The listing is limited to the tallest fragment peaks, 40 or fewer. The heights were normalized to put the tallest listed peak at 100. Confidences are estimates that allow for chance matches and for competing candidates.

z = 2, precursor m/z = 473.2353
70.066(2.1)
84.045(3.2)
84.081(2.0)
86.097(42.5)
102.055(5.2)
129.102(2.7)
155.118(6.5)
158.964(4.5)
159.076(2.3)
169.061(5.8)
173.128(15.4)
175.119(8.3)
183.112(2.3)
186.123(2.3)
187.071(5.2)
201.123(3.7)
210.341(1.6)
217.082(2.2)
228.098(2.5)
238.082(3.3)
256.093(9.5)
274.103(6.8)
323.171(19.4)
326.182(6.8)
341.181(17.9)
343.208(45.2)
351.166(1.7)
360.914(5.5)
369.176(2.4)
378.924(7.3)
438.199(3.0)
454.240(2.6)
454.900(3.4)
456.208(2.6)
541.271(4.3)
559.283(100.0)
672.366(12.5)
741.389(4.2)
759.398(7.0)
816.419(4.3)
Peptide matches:
* EGSISEPAR - 99%
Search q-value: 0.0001
Protein's organism: Nitrososphaera viennensis
Measured neutral mass: 944.456 Da
Ion assignments:
y1: 175.119
y3: 343.208
y5: 559.283
y6: 672.366
y7: 759.398
y8: 816.419
b2: 187.071
b3: 274.103
y3-NH3: 326.182
y4-H2O: 454.240
y5-H2O: 541.271
y7-H2O: 741.389
b2-H2O: 169.061
b3-H2O: 256.093
b4-H2O: 369.176
b5-H2O: 456.208
a1: 102.055
a2: 159.076
SI-CO internal: 173.128
SI-H2O internal: 183.112
SI internal: 201.123
SE internal: 217.082
imm(P): 70.066
imm(E-H2O): 84.045
imm(L/I): 86.097

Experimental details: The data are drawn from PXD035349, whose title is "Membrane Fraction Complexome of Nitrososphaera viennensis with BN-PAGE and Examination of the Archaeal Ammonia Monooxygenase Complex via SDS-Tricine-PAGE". The biological source of the sample is Nitrososphaera viennensis EN76. Experimental condition: strain: EN76; material: membrane fraction; medium: freshwater medium with ammonium chloride and pyruvate; setting: continuous bioreactor culture; extract: n-dodecyl-beta-D-maltoside solubilised membrane proteins, gel bands. Proteins were cut into peptides with trypsin. Instrument: Q Exactive HF. These are deconvoluted peaks, so an ion of higher charge, the precursor included, can appear at its 1+ m/z.